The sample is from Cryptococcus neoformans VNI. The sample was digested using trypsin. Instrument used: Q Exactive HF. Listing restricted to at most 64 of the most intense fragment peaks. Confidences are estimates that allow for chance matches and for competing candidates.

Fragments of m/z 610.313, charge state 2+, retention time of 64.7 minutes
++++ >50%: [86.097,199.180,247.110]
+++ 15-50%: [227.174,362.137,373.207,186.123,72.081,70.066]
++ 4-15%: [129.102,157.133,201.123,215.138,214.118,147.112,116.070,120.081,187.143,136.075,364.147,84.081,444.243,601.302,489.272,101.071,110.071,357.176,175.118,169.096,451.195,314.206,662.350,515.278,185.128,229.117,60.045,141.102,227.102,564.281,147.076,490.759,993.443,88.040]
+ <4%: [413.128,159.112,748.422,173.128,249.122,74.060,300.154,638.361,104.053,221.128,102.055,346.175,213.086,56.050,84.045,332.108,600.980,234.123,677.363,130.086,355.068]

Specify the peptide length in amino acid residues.
11 residues.

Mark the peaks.
60.045: imm. S, 70.066: imm. P, 84.045: imm. E-H2O, 84.081: imm. K-NH3, 86.097: imm. L/I, 88.040: imm. D, 102.055: imm. E, 120.081: imm. F, 129.102: y1-H2O, 130.086: y1-NH3, 141.102: AP-CO internal, 147.112: y1, 169.096: AP internal, 173.128: LS-CO internal, 199.180: a2, 201.123: LS internal, 227.102: PE internal, 227.174: b2, 314.206: b3, 332.108: SDE internal, 373.207: y3, 444.243: y4, 515.278: y5, 601.302: precursor-H2O^2, 662.350: y6, 993.443: y9

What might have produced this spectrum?
LLSDEFAAPEK
Assignment confidence: 99%
Also possible: -

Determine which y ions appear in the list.
y1, y3, y4, y5, y6 and y9.

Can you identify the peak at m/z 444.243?
Peak m/z 444.243 -> y4: the last 4 residues (APEK), charge 1+.

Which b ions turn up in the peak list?
b2 and b3.

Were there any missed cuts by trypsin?
Zero missed sites.